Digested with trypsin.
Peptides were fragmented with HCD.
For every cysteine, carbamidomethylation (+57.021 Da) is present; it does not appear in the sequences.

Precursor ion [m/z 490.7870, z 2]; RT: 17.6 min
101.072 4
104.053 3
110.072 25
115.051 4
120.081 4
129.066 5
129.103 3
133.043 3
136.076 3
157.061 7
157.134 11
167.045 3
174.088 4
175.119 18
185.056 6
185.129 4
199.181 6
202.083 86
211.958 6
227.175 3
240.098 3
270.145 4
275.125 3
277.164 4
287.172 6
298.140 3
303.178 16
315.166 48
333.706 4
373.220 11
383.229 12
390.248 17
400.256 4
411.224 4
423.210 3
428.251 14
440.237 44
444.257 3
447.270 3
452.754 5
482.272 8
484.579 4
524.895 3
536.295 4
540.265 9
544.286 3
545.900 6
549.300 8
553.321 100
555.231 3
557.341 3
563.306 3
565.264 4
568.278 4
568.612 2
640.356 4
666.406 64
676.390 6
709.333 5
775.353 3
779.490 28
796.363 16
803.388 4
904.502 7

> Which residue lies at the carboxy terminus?
Arginine, symbol R.

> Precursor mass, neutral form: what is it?
979.559 Da, obtained as 2 × (m/z − 1.00728).

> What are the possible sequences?
SNLIIHQR, strong

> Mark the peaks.
101.072,imm(Q)
110.072,imm(H)
174.088,a2
175.119,y1
185.056,b2-NH3
199.181,int. LI-CO
202.083,b2
227.175,int. LI
277.164,y4²⁺
287.172,a3
298.140,b3-NH3
303.178,y2
315.166,b3
333.706,y5²⁺
390.248,y6²⁺
400.256,a4
411.224,b4-NH3
423.210,y3-NH3
428.251,b4
440.237,y3
447.270,y7²⁺
482.272,prec-NH3²⁺
536.295,y4-NH3
553.321,y4
666.406,y5
779.490,y6